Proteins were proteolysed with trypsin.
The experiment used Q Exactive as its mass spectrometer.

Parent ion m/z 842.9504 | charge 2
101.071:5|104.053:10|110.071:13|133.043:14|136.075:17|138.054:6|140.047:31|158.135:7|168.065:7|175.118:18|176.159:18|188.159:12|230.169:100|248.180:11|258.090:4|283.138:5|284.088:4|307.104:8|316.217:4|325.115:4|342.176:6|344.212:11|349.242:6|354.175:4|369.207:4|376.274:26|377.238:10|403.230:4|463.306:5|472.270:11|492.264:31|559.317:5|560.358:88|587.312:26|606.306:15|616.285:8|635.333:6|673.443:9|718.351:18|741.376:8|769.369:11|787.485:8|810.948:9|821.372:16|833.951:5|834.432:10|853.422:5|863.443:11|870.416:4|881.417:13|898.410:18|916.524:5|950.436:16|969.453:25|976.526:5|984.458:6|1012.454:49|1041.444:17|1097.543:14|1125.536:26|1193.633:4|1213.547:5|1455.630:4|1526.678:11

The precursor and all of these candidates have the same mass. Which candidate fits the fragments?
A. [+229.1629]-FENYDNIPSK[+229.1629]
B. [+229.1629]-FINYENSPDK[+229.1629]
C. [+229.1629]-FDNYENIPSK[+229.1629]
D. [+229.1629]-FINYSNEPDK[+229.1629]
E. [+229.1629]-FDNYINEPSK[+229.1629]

The answer is C. Matched ions (b and y): 9 for A, 3 for B, 14 for C, 3 for D and 10 for E.

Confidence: confident
Identified fragments: intact tag 230.169, y3 560.358, b6 1012.454, b2 492.264, y1 376.274, b7 1125.536, b5 898.410, Y immonium 136.075, b3 606.306, a7 1097.543, b4 769.369, parent-NH3²⁺ 834.432, b1 377.238, y4 673.443, y5 787.485, a4 741.376, a1 349.242, a6 984.458, y2 463.306, y6 916.524, y8 1193.633, a5 870.416